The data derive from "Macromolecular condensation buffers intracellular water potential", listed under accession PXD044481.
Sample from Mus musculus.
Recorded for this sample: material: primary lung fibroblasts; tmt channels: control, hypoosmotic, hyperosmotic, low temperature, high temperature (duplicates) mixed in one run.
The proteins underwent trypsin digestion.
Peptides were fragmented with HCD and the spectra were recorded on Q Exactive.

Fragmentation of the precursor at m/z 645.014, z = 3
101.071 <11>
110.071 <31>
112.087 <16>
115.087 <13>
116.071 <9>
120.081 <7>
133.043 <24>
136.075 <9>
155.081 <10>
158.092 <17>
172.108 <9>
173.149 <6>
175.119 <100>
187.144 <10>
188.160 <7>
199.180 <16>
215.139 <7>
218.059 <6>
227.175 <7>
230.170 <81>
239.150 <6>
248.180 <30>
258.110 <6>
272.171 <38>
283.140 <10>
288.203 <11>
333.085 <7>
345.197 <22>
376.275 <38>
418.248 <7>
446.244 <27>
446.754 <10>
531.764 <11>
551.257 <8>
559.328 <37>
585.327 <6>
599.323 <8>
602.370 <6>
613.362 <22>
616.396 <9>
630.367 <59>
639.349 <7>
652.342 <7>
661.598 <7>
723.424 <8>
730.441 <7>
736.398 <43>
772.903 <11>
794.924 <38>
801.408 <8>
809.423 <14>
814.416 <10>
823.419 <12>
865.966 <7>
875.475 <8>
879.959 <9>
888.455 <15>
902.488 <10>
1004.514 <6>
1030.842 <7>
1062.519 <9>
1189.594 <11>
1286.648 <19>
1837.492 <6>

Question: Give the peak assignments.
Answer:
m/z 101.071: Imm-Q
m/z 112.087: Imm-R-NH3
m/z 136.075: Imm-Y
m/z 155.081: internal PG
m/z 158.092: y1-NH3
m/z 175.119: y1
m/z 187.144: internal TL-CO
m/z 215.139: internal TL
m/z 230.170: cleaved tag
m/z 258.110: internal QE
m/z 283.140: internal PGQ
m/z 288.203: y2
m/z 345.197: b1
m/z 418.248: a2
m/z 446.244: b2
m/z 446.754: y7²⁺
m/z 559.328: b3
m/z 599.323: b9²⁺
m/z 602.370: a4
m/z 630.367: b4
m/z 639.349: y5
m/z 652.342: y11²⁺
m/z 736.398: y6
m/z 772.903: b12²⁺
m/z 794.924: y14²⁺
m/z 814.416: b13-H2O²⁺
m/z 823.419: b13²⁺
m/z 875.475: y7-NH3
m/z 879.959: b14²⁺
m/z 1004.514: y8-NH3
m/z 1189.594: y10-NH3
m/z 1286.648: y11-NH3

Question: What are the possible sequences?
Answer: [+229.1629]-DTLAPGQERPYSTIR
How sure: 0.99

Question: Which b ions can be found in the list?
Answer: b1, b2, b3, b4, b9, b12, b13 and b14.